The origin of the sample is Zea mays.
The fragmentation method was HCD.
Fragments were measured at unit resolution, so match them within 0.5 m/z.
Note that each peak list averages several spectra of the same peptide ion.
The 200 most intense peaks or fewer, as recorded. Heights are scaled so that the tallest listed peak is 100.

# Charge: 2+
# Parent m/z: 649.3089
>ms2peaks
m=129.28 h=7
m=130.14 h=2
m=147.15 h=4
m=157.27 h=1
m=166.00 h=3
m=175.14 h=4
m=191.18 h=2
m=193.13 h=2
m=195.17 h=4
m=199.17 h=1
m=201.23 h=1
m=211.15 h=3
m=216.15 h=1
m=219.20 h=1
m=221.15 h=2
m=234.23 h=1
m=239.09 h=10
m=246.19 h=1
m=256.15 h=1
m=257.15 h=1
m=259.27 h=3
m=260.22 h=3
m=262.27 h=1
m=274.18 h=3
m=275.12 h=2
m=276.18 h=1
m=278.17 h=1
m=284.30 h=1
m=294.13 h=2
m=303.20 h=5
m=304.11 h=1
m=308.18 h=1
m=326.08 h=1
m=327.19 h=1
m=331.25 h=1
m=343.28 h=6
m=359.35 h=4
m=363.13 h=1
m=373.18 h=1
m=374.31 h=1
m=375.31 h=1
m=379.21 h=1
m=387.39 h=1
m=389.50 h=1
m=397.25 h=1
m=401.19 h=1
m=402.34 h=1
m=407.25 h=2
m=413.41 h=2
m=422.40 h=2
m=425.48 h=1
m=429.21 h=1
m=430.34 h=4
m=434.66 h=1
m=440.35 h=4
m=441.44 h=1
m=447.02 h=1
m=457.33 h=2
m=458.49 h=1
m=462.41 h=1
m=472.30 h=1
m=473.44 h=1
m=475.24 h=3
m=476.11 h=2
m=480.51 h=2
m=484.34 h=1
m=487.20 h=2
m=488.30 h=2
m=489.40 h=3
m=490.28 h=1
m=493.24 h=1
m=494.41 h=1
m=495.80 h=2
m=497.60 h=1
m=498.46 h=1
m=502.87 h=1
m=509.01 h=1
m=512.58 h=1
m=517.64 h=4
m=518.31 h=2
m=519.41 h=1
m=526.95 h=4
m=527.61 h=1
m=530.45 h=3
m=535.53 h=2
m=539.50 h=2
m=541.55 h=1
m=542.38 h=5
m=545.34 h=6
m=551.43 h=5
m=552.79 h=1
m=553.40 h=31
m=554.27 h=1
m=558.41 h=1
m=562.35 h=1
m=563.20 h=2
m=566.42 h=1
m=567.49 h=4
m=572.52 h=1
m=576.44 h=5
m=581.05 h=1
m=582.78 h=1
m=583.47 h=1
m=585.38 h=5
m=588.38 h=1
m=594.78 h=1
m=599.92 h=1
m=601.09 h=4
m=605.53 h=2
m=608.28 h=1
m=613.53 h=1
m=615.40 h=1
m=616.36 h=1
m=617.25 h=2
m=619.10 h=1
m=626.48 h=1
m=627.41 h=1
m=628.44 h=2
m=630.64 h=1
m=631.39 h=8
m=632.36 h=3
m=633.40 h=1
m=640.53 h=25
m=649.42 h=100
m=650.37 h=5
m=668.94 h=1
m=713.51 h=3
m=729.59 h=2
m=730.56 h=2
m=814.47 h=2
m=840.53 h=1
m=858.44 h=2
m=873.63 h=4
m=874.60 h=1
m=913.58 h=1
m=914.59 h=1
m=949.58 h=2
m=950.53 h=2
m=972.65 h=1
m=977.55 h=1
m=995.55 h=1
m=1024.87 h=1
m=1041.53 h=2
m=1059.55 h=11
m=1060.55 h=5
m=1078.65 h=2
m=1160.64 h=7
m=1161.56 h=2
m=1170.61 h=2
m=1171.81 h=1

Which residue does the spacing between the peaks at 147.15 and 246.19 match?
The residue matching the gap of 99.04 is valine (V), residue mass 99.07.

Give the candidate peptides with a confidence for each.
  HTSVC[+57.0215]SWHGVK [99%]

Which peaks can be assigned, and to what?
y1 (147.15), y2 (246.19), y3 (303.20), y4 (440.35), y6 (713.51), y9 (1059.55), y9(2+) (530.45), y10 (1160.64), b2 (239.09), b3 (326.08), b5 (585.38), b7 (858.44), b9(2+) (526.95), b10(2+) (576.44), y9-H2O (1041.53), b2-H2O (221.15), b3-H2O (308.18), b4-H2O (407.25), a2 (211.15), a4 (397.25), parent-H2O(2+) (640.53), y4 iso1 (441.44), y9 iso1 (1060.55), y10 iso1 (1161.56)

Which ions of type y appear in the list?
y1, y2, y3, y4, y6, y9 and y10.

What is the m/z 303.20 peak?
m/z: 303.20 | Ion: y3 | Description: the last 3 residues (GVK), charge 1+